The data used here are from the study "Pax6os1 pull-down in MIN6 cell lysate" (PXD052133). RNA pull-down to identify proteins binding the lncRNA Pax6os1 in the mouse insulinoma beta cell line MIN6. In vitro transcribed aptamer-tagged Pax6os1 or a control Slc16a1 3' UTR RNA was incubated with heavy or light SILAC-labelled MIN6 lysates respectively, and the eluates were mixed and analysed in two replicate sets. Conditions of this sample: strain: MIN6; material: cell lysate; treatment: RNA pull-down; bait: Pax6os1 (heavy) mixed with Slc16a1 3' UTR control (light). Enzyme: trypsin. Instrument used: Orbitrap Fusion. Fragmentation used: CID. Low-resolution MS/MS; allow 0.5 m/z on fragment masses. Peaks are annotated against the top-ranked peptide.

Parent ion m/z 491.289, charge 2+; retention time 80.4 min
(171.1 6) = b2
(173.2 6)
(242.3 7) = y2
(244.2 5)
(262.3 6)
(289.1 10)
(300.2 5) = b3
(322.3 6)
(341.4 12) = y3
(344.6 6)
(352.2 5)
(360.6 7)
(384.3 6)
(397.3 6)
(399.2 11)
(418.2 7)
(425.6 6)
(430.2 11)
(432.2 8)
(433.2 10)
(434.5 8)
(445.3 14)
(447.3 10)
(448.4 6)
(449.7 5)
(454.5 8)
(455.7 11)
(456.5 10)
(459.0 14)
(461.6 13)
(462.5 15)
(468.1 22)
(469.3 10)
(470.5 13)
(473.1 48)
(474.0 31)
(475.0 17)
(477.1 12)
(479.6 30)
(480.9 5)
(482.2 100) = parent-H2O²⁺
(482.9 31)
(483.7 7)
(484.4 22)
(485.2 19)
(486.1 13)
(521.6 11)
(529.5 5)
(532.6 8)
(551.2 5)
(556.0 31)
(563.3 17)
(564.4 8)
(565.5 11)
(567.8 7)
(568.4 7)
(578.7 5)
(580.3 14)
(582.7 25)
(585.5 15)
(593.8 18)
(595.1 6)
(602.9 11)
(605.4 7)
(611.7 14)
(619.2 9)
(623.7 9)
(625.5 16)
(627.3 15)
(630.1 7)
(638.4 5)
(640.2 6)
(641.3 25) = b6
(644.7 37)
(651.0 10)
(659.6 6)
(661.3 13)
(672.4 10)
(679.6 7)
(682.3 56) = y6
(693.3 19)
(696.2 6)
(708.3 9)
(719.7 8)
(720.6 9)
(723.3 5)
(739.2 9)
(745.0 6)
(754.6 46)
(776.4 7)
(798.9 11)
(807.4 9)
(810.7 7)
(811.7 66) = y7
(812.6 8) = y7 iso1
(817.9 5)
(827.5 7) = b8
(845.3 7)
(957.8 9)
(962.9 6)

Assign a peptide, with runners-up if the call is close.
* GIEDIIVSK[+8.0142]: 99%

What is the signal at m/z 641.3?
Ion: b6. m/z: 641.3. Corresponds to the first 6 residues (GIEDII), charge 1+.